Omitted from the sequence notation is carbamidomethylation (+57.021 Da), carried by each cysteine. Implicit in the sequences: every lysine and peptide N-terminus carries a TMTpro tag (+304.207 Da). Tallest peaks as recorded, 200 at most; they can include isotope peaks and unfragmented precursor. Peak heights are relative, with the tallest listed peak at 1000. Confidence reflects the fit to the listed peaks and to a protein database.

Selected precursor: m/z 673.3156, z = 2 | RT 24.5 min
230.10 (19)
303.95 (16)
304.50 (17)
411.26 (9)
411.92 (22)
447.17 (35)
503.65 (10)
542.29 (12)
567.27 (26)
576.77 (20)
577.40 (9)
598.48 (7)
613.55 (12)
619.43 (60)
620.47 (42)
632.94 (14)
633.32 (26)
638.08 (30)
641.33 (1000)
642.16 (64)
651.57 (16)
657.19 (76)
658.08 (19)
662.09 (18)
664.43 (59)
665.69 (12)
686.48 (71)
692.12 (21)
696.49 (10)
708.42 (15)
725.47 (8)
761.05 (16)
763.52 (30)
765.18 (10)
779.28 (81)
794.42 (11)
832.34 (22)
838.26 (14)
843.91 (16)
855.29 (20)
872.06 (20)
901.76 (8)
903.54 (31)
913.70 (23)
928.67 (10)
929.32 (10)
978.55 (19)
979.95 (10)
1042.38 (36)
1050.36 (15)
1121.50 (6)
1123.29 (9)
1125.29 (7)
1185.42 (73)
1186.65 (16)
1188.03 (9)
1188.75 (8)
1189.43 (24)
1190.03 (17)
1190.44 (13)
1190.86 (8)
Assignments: 567.27 [b2], 638.08 [b3], 664.43 [parent-H2O²⁺], 779.28 [y7], 1042.38 [b7]
Peptide: M(ox)DASSTEER
Certainty: strong, 90%
Close rivals: none found
Calculated monoisotopic mass: 1344.6152 Da | Bonds covered: 3 of 8

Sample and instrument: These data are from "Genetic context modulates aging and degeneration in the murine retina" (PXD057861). Taxonomy: Mus musculus. The peptides result from digestion with trypsin. These are CID spectra acquired on Orbitrap Eclipse. The fragment scans are low resolution (about ±0.5 m/z).